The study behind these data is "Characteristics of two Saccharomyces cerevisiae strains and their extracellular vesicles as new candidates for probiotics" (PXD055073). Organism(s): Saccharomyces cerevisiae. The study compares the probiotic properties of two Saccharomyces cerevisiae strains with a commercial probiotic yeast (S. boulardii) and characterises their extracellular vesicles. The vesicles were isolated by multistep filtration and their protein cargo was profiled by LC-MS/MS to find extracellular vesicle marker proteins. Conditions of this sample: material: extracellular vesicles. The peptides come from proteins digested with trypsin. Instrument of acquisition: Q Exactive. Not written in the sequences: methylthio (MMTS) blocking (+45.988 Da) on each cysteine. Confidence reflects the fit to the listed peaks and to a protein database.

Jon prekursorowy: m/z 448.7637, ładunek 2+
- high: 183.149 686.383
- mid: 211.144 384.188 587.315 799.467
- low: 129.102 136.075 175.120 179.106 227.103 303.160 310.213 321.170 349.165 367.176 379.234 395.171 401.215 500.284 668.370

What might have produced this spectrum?
* PIVSVPER, probability 0.99

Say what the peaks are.
175.12 → y1
183.15 → a2
211.14 → b2
227.10 → int(PE)
310.21 → b3
379.23 → b4-H2O
384.19 → y3-NH3
401.22 → y3
500.28 → y4
587.32 → y5
668.37 → y6-H2O
686.38 → y6
799.47 → y7

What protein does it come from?
NADP-specific glutamate dehydrogenase 1 (GDH1, P07262), residues 34 to 41 (shared; other genes: 1).

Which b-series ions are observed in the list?
b2 and b3.